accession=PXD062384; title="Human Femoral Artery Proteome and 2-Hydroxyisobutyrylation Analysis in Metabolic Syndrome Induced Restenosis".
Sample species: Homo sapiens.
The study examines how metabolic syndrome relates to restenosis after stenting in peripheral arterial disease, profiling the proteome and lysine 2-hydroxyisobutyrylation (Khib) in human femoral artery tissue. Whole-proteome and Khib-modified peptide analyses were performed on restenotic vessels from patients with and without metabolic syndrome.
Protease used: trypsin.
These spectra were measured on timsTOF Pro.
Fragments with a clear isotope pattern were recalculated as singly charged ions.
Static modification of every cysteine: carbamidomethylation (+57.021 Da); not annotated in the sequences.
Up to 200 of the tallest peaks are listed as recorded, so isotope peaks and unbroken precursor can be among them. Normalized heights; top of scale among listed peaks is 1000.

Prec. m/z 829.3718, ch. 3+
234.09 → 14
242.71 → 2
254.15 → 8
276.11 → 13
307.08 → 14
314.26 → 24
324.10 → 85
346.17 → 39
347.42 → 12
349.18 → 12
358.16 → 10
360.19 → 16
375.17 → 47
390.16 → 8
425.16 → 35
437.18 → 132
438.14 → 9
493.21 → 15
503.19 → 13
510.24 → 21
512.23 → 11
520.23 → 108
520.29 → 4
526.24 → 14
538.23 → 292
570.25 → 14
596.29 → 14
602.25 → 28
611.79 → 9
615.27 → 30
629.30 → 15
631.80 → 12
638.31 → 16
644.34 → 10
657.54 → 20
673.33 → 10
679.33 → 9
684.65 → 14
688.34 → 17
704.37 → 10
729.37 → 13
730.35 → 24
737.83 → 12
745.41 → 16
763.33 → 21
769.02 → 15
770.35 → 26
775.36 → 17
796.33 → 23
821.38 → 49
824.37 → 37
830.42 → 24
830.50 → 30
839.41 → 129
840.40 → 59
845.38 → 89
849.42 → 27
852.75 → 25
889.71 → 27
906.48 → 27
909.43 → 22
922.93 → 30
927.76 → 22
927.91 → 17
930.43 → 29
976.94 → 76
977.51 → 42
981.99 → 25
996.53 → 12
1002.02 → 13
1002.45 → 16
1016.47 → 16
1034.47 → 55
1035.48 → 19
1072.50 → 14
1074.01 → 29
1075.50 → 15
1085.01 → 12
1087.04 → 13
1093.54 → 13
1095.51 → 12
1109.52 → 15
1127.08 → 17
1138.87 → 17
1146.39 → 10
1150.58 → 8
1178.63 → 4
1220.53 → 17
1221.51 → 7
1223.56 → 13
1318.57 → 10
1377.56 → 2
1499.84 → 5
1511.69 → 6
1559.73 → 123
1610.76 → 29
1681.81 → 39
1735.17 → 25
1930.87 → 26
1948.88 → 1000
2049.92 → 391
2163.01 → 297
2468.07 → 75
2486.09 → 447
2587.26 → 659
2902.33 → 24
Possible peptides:
1. YCLTPEYPELGEPAHNHHAHN: high
Chemical formula: C109H152N32O34S
Theoretical neutral mass: 2485.0869 Da
Error: +2.7 ppm
Matched intensity: 54%
Bonds covered: 6 of 20
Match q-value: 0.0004
Species: Homo sapiens
Residues whose order the peaks leave open: Y1-C2, P5-Y7, P8-L10, G11-E12, P13-N21
Matched peaks: y17 (1948.88), precursor (2486.09), y18 (2049.92), y19 (2163.01), b4 (538.23), b3 (437.18), y14 (1559.73), b4-H2O (520.23), b2 (324.10), y9 (1034.47), y11-NH3 2+ (602.25), y17-H2O (1930.87), a4 (510.24), y9 M+1 (1035.48), b16-NH3 2+ (927.91), y11 (1220.53), y18-H2O 2+ (1016.47)